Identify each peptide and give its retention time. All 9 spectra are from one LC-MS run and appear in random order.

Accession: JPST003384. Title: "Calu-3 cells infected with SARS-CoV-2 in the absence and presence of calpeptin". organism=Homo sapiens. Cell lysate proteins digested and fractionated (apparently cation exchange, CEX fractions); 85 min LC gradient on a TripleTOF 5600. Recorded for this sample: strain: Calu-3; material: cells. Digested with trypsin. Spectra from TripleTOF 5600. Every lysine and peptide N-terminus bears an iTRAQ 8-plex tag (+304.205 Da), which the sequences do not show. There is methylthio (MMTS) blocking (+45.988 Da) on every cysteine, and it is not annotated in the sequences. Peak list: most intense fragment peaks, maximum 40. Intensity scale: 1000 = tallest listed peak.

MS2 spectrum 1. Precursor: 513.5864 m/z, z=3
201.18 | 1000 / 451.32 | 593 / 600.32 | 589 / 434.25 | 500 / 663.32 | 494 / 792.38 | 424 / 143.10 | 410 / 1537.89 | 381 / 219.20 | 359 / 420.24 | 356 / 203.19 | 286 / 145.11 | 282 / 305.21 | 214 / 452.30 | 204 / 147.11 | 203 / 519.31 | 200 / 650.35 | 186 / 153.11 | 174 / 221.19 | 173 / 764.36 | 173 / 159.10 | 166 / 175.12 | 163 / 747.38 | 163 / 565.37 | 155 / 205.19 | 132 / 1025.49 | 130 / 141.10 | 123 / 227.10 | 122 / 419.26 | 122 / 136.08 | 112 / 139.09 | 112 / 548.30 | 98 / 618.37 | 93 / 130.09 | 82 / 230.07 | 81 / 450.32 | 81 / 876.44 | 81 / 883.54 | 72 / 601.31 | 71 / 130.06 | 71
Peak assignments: b1 434.25, y1 451.32, b2 548.30, y2 600.32, b3 663.32, y3 747.38, b4 792.38, y4 876.44
Candidate sequences: {"ENDEFCK": "99%"}
Recorded at 34.4 min

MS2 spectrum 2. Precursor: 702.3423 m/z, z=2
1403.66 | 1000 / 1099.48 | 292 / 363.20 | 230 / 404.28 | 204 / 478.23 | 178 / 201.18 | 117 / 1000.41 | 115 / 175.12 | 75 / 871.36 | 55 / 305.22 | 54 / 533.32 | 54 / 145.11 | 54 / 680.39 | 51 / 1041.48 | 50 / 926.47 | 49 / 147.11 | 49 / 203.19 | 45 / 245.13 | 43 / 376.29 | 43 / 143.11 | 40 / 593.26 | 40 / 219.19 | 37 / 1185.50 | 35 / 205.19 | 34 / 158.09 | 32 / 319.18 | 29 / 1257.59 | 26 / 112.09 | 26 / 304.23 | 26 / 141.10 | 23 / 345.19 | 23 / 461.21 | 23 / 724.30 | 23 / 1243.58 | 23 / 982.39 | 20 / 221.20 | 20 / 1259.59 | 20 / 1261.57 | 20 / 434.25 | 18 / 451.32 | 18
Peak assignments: R-NH3 immonium 112.09, y1-NH3 158.09, y1 175.12, y2-NH3 245.13, y3-H2O 345.19, y3 363.20, a1 376.29, b1 404.28, y4-NH3 461.21, y4 478.23, b2 533.32, y5 593.26, b3 680.39, y6 724.30, y7 871.36, b5 926.47, y8-H2O 982.39, y8 1000.41, b6 1041.48
Candidate sequences: {"VEFMDDTSR": "99%"}
Recorded at 38.0 min

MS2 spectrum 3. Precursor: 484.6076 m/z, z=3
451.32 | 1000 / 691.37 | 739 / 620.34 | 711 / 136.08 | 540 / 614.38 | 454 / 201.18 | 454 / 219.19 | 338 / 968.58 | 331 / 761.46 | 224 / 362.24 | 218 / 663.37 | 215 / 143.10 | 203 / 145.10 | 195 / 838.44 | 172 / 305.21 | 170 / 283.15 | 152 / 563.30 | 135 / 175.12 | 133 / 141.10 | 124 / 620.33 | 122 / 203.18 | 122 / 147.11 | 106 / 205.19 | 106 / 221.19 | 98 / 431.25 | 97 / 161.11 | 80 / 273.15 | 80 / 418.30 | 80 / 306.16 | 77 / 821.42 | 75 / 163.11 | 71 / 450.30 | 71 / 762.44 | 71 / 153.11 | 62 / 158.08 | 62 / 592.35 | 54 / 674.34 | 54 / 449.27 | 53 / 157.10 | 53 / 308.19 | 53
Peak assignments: Y immonium 136.08, b1 362.24, b2-H2O 431.25, b2 449.27, y1 451.32, b3 563.30, y2 614.38, b4 620.33, b5-NH3 674.34, b5 691.37, y3 761.46, b6-NH3 821.42, b6 838.44
Candidate sequences: {"GSNGAFYK": "99%"}
Recorded at 30.3 min

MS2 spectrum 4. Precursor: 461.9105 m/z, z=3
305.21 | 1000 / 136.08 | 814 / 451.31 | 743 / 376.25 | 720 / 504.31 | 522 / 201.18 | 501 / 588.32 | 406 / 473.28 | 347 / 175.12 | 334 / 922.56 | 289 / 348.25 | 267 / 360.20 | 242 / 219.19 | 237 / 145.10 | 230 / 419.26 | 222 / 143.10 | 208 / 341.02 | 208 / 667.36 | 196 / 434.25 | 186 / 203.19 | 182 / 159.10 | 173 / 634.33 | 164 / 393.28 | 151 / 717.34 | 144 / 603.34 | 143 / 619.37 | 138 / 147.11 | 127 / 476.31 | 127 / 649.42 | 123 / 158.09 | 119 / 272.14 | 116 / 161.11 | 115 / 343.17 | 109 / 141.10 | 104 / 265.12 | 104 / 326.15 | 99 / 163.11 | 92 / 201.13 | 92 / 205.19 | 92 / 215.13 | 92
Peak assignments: Y immonium 136.08, y1-NH3 158.09, y1 175.12, cleaved tag 305.21, y3-NH3 343.17, a1 348.25, y3 360.20, b1 376.25, y4 473.28, a2 476.31, b2 504.31, y5 588.32, b3 667.36, y6 717.34
Candidate sequences: {"AQYEDIANR": "99%"}
Recorded at 29.1 min

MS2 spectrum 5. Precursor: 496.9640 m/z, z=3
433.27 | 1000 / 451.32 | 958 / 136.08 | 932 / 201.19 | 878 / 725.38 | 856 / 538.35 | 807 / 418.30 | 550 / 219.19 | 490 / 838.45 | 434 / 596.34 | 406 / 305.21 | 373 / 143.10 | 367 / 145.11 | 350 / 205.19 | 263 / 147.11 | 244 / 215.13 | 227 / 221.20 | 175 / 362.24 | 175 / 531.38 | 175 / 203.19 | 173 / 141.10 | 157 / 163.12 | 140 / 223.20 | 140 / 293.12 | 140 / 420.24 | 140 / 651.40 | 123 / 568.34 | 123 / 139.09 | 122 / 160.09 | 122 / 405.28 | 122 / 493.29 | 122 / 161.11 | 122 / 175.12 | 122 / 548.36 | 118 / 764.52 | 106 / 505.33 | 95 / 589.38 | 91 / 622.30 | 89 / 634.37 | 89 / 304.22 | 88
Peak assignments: cleaved tag 305.21, a1 405.28, b1 433.27, y1 451.32, y2 538.35, a2 568.34, b2 596.34, b3 725.38, y4 764.52, b4 838.45
Candidate sequences: {"QYELLSK": "90%"}
Recorded at 37.6 min

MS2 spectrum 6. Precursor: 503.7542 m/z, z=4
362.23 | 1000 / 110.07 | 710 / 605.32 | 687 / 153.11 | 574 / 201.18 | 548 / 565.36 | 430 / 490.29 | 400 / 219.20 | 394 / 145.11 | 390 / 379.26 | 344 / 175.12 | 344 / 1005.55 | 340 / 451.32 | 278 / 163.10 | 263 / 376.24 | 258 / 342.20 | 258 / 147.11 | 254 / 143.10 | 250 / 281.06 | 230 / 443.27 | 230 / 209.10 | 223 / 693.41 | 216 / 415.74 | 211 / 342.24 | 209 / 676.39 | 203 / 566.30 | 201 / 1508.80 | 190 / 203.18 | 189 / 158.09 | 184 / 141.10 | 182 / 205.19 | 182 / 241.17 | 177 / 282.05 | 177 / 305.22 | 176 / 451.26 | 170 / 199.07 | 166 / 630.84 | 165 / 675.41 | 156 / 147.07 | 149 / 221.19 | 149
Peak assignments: H immonium 110.07, cleaved tag 305.22, b1 362.23, y4++ 415.74, y5++ 451.26, y1 451.32, b2 490.29, y2 565.36, y7++ 566.30, b3 605.32, y8++ 630.84, y3-H2O 675.41, y3-NH3 676.39, y3 693.41
Candidate sequences: {"GQDM(ox)ETEAHQNK": "99%"}
Recorded at 20.4 min

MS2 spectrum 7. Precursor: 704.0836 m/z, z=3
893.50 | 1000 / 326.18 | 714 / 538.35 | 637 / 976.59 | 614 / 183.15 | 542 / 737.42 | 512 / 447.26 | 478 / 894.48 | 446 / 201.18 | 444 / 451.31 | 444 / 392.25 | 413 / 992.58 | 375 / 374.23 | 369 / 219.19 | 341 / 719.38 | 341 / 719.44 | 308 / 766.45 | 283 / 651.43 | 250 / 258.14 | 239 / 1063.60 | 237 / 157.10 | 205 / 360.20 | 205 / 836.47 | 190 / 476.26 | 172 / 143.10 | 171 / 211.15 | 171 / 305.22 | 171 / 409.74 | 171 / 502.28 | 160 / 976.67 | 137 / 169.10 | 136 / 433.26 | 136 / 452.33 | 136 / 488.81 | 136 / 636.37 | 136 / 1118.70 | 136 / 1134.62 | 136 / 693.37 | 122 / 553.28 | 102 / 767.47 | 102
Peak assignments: internal VG 157.10, internal AP 169.10, internal TVG 258.14, b1 392.25, y1 451.31, y6++ 488.81, y2 538.35, b3 636.37, y3 651.43, b4-H2O 719.38, b4 737.42, y4 766.45, b5 836.47, b6 893.50, y6 976.59, b7 992.58, b8 1063.60, b9 1134.62
Candidate sequences: {"SPFTVGVAAPLDLSK": "99%"}
Recorded at 50.6 min

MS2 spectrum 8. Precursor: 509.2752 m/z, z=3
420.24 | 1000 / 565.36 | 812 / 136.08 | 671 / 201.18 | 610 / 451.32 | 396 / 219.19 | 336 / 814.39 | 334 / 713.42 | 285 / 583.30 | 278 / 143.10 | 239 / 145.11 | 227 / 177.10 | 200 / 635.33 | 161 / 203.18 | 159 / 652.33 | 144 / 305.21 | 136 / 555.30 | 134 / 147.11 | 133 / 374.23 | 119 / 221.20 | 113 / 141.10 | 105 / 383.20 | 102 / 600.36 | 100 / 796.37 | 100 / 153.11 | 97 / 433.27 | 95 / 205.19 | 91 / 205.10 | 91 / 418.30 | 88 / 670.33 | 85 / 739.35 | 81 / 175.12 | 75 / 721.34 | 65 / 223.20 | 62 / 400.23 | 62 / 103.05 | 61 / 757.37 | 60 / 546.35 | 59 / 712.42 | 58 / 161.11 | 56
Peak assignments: Y immonium 136.08, cleaved tag 305.21, b1 420.24, y1 451.32, a2 555.30, y3 565.36, b2 583.30, b3-H2O 652.33, b3 670.33, y4 712.42, b4-H2O 739.35, b5-H2O 796.37
Candidate sequences: {"DYSSGFGGK": "99%"}
Recorded at 31.7 min

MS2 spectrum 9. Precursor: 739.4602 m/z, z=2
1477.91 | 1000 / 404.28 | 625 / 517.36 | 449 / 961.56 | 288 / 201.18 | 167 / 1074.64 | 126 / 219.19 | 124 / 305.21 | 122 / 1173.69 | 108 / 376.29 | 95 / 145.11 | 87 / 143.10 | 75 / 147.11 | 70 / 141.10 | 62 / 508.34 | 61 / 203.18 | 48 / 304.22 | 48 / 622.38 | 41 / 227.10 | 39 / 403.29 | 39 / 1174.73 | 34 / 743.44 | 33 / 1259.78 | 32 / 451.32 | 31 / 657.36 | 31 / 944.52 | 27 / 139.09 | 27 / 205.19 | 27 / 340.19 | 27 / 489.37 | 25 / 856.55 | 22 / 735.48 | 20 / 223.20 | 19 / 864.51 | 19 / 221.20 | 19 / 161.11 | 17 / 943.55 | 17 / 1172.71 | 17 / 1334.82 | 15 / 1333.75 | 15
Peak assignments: internal PE 227.10, cleaved tag 305.21, internal IPE 340.19, a1 376.29, b1 404.28, y1 451.32, a2 489.37, y2 508.34, b2 517.36, y3 622.38, y4 735.48, b5 856.55, y5 864.51, y6-H2O 943.55, y6-NH3 944.52, y6 961.56, y7 1074.64
Candidate sequences: {"VIPELNGK": "99%"}
Recorded at 39.8 min